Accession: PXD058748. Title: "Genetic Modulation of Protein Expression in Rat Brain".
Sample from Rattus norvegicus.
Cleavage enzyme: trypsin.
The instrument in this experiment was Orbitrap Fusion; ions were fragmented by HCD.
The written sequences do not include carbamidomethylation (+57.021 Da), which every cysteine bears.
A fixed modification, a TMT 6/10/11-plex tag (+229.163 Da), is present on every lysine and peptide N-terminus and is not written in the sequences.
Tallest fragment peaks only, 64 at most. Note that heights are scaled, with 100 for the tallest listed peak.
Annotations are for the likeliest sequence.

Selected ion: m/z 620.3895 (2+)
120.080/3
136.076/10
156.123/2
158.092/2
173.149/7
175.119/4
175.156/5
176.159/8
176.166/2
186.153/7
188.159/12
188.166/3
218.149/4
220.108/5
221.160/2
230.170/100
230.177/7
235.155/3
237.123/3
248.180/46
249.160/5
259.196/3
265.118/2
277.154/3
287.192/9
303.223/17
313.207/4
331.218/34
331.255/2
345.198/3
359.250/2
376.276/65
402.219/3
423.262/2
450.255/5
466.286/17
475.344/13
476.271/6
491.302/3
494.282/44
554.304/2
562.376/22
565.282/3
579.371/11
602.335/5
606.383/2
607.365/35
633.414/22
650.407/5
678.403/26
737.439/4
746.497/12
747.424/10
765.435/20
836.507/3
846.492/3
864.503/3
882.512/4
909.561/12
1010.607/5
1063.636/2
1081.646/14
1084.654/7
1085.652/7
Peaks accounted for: 376.28 is y1 +K, 475.34 is y2 +V, 562.38 is y3 +S, 633.41 is y4 +A, 746.50 is y5 +L, 909.56 is y6 +Y, 331.22 is b1 +T, 494.28 is b2 +Y, 607.37 is b3 +L, 678.40 is b4 +A, 765.44 is b5 +S, 864.50 is b6 +V, 359.25 is y1-NH3, 476.27 is b2-H2O, 747.42 is b5-H2O, 846.49 is b6-H2O, 303.22 is a1, 466.29 is a2, 579.37 is a3, 650.41 is a4, 737.44 is a5, 836.51 is a6, 249.16 is int. YL-CO, 277.15 is int. YL, 136.08 is Imm-Y, 230.17 is cleaved tag
Best match: TYLASVK (0.99)
Elemental formula: C52[13C]8H100N10[15N]2O15
Theoretical neutral mass: 1238.7640 Da
Matched intensity: 70%
Bonds covered: 6 of 6
Protein match: Myc box-dependent-interacting protein 1 (Bin1, O08839)
Protein positions: 67-73
Measured neutral mass: 1238.764 Da